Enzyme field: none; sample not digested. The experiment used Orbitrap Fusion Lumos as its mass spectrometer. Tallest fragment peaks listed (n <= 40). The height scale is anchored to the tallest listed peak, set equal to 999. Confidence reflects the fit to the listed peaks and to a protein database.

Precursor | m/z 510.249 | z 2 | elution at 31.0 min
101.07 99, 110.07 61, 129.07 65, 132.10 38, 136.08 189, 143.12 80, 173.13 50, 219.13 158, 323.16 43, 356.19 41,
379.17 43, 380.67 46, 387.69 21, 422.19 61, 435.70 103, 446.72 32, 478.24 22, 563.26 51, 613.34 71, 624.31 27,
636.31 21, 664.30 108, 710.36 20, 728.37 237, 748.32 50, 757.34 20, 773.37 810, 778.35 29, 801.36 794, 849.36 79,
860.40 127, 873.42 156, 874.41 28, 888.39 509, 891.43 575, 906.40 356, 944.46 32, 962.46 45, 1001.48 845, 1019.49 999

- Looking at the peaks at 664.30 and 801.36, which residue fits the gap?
  The gap is 137.06, which matches histidine (H), residue mass 137.06.

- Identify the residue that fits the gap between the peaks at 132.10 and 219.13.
  gap=87.03; residue=serine (S); residue mass=87.03

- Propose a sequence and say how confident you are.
  GAYDRTHSL (almost certain)

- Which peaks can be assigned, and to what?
  101.07 a2; 110.07 immonium H; 129.07 b2; 132.10 y1; 136.08 immonium Y; 219.13 y2; 356.19 y3; 435.70 b8-H2O^2+; 563.26 b5; 613.34 y5; 636.31 a6; 664.30 b6; 710.36 y6-H2O; 728.37 y6; 773.37 a7; 801.36 b7; 860.40 a8; 873.42 y7-H2O; 874.41 y7-NH3; 888.39 b8; 891.43 y7; 944.46 y8-H2O; 962.46 y8; 1019.49 prec